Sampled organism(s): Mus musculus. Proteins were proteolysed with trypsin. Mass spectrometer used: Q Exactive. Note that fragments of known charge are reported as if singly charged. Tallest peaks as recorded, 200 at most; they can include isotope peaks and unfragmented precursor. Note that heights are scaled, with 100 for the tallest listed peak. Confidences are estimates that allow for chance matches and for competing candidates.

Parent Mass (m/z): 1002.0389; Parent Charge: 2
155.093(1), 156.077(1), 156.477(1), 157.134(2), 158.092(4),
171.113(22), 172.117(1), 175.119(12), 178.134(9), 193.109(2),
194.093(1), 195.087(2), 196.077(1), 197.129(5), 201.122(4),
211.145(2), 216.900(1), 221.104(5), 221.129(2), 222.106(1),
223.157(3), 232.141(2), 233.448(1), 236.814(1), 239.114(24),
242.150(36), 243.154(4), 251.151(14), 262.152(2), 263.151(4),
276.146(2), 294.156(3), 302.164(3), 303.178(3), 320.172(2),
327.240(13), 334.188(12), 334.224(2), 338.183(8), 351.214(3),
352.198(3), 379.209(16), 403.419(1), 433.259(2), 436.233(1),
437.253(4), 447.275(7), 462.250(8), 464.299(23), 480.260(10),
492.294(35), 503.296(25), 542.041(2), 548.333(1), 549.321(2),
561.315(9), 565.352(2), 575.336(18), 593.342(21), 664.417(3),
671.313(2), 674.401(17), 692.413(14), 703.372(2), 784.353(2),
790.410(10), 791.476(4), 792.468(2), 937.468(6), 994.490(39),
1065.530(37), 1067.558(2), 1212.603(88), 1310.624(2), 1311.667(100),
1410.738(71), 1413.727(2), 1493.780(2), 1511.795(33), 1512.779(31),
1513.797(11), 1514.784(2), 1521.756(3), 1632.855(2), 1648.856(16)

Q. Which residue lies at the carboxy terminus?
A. It is arginine (R).

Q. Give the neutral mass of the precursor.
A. It is 2002.063 Da, since (m/z − 1.00728) × 2 gives that value.

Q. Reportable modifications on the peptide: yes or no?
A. No, none.

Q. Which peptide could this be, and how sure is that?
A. IGAIHTVVFAGFSAESLAGR - very high, 99%

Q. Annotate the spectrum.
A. 158.092 is y1-17, 171.113 is b2, 172.117 is b2 M+1, 175.119 is y1, 201.122 is int. TV, 221.104 is int. HT-18, 222.106 is int. HT-18 M+1, 223.157 is int. IH-28, 232.141 is y2, 239.114 is int. HT, 242.150 is b3, 243.154 is b3 M+1, 251.151 is int. IH, 303.178 is y3, 320.172 is int. HTV-18, 334.188 is int. IHT-18, 338.183 is int. HTV, 352.198 is int. IHT, 379.209 is int. GAIH, 437.253 is int. HTVV, 464.299 is a5, 492.294 is b5, 503.296 is y5, 575.336 is b6-18, 593.342 is b6, 664.417 is a7, 674.401 is b7-18, 692.413 is b7, 703.372 is y7, 790.410 is y8, 791.476 is b8, 937.468 is y9, 994.490 is y10, 1065.530 is y11, 1212.603 is y12, 1311.667 is y13, 1410.738 is y14, 1493.780 is y15-18, 1511.795 is y15, 1648.856 is y16

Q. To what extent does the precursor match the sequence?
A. The calculated m/z comes out at 1002.0391, for an error of -0.2 ppm.